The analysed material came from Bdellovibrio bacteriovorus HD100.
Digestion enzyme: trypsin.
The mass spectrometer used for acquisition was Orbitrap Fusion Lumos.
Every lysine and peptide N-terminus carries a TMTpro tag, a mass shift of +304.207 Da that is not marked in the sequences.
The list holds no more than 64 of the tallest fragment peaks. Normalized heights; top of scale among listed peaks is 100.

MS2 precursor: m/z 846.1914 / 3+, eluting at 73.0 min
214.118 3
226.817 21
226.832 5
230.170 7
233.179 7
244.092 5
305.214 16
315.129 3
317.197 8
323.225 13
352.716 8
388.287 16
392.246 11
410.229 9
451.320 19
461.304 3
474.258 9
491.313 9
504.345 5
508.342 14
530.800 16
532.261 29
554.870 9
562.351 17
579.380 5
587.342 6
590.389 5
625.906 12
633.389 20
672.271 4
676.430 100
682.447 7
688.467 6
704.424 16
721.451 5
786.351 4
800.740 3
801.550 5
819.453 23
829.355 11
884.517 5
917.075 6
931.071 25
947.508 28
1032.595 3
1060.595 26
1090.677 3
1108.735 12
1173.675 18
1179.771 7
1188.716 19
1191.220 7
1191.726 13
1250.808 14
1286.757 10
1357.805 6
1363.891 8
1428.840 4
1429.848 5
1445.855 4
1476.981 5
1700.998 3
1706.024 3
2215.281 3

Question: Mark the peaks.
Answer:
- y1, 451.320
- y2, 508.342
- y3, 579.380
- y4, 676.430
- y5, 1108.735
- y5++, 554.870
- y6, 1179.771
- y6++, 590.389
- y7, 1250.808
- y7++, 625.906
- y8, 1363.891
- y8++, 682.447
- y9, 1476.981
- y12++, 917.075
- b1, 392.246
- b2, 491.313
- b3, 562.351
- b4, 633.389
- b5, 704.424
- b6, 819.453
- b7, 947.508
- b8, 1060.595
- b9, 1173.675
- b10, 1286.757
- b11, 1357.805
- b12, 1428.840
- b13++, 931.071
- a8, 1032.595
- internal-AAA, 214.118
- internal-DQ, 244.092
- internal-ADQ, 315.129
- internal-AK, 504.345
- internal-IAAK, 688.467
- cleaved tag, 305.214
- b12 iso1, 1429.848

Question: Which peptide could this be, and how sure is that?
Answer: SVAAADQIIIAAKPAGK - 99%

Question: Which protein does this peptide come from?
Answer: CDP-diacylglycerol--glycerol-3-phosphate 3-phosphatidyltransferase (pgsA, Q6MLT8), residues 113 to 129.